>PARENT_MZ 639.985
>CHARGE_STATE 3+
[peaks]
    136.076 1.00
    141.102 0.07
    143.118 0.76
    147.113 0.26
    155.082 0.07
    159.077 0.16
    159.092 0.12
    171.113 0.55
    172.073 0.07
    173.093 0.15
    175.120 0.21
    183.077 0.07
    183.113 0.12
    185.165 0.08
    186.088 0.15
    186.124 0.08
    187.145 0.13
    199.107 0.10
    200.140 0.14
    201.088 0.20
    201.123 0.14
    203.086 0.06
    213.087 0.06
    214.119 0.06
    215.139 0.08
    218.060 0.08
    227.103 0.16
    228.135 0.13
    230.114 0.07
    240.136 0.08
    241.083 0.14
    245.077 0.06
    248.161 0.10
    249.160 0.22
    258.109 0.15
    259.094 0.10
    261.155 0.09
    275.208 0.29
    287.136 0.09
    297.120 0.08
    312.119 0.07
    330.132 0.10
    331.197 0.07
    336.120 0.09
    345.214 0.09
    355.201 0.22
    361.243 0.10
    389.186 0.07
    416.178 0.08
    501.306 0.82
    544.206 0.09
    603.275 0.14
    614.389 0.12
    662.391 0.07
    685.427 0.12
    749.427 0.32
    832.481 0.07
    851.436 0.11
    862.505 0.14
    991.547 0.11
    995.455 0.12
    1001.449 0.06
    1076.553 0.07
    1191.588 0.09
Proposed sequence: VAEEANLDDEFALPEKK
Certainty: high
Modifications: none
Formula: C84H132N20O31
Monoisotopic mass: 1916.9367 Da
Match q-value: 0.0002
Residues whose order the peaks leave open: V1-A2, E3-L7, D8-F11, P14-E15
Annotated peaks: a2 143.12, y1 147.11, b2 171.11, y2 275.21, int. AEE-H2O 312.12, int. AEE 330.13, int. PEK 355.20, y4 501.31, y5 614.39, y6 685.43, y10 1191.59

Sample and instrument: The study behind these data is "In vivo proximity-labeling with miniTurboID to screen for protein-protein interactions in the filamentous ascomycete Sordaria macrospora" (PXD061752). The sample analysed here came from Sordaria macrospora. Proximity labeling (BioID) with a smaller miniTurboID biotin ligase was tested in the filamentous fungus Sordaria macrospora, using the STRIPAK interactor SCI1 as bait. Strains expressing SCI1-TurboID, SCI1-miniTurboID (complementing a sci1 deletion) or free TurboID (control) were grown in three biological replicates, and biotinylated proteins were enriched and identified by label-free LC-MS. Conditions of this sample: material: mycelium, biotin affinity-enriched proteins; medium: Biomalt maize medium. Peptides were produced with trypsin as the protease. Tandem mass spectra were obtained on Q Exactive HF. Charge deconvolution was applied to those fragments whose charge was readable.